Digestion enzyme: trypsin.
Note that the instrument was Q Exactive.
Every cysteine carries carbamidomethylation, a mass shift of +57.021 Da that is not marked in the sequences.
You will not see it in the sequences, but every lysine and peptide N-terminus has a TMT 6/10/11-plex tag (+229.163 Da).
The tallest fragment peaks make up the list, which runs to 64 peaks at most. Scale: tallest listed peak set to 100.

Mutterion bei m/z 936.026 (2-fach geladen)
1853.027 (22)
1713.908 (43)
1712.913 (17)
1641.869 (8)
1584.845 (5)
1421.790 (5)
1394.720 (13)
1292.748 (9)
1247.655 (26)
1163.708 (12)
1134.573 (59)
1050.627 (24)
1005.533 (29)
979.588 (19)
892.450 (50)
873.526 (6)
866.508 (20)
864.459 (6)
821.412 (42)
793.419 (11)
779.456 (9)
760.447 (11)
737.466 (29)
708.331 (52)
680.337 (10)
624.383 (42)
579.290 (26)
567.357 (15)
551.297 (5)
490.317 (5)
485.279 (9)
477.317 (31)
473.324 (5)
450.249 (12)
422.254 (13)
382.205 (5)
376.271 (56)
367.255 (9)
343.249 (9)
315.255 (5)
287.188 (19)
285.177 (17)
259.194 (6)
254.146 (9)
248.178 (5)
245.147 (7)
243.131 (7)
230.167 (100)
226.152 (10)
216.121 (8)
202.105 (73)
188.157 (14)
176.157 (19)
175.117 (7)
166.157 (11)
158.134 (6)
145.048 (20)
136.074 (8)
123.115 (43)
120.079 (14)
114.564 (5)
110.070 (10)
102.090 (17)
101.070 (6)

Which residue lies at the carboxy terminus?
K = lysine.

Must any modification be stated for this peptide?
No, there is none to report.

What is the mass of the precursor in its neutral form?
The m/z less the proton mass (1.00728), all multiplied by 2, is 1870.037 Da.

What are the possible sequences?
GYEELALEIFTK - 99%

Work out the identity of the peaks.
  230.17 tag ion
  1134.57 b8
  376.27 y1
  708.33 b4
  892.45 b6
  624.38 y3
  821.41 b5
  477.32 y2
  737.47 y4
  1005.53 b7
  1247.66 b9
  579.29 b3
  1050.63 y7
  866.51 y5
  287.19 b1
  979.59 y6
  120.08 imm. F
  422.25 a2
  1394.72 b10
  1163.71 y8
  450.25 b2
  793.42 a5
  680.34 a4
  1292.75 y9
  136.07 imm. Y
  243.13 internal EL
  864.46 a6
  259.19 a1
  551.30 a3
  1584.85 y11
  1421.79 y10

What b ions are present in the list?
b1, b2, b3, b4, b5, b6, b7, b8, b9 and b10.

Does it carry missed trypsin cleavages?
None.